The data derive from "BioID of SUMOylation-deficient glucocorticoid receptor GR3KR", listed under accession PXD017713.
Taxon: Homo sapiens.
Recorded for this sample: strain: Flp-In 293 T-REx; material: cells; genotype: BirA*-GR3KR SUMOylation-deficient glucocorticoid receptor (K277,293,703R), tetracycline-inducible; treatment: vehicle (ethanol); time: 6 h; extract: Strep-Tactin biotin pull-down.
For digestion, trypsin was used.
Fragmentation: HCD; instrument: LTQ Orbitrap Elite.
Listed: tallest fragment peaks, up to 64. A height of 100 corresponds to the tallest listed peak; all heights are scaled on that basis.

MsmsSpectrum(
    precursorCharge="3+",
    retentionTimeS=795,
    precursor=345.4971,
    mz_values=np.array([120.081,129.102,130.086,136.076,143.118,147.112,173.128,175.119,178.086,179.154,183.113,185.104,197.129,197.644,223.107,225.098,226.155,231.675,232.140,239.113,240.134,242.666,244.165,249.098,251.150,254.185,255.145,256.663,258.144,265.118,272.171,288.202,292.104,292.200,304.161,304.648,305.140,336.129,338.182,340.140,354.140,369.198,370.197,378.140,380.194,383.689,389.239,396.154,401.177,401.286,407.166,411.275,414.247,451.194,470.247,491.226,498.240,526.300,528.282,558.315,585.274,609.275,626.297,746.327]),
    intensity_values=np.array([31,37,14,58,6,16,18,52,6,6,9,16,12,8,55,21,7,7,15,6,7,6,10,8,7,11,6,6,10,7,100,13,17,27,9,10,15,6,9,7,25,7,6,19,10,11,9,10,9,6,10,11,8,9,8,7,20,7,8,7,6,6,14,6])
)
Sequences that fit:
1) SYEEHLEK (prob. 0.90)
Elemental formula: C45H67N11O17 | Calculated mass: 1033.4716 Da | From protein: Small ribosomal subunit protein uS15m (MRPS15, P82914) | Residues: 138-145 | Taxon: Homo sapiens | Neutral mass: 1033.469 Da | Stretches of unproven order: S1-E4, L6-E7
Assignments:
129.102 y1-H2O
130.086 y1-NH3
136.076 immonium Y
147.112 y1
223.107 a2
258.144 y2-H2O
383.689 y6-H2O 2+
389.239 y3
526.300 y4
Apparently also in the isolation window: HSILDTHGR [z=3] - y1 175.119, b2 225.098, y2 232.140, b3 338.182, y3 369.198, y4 470.247, y5 585.274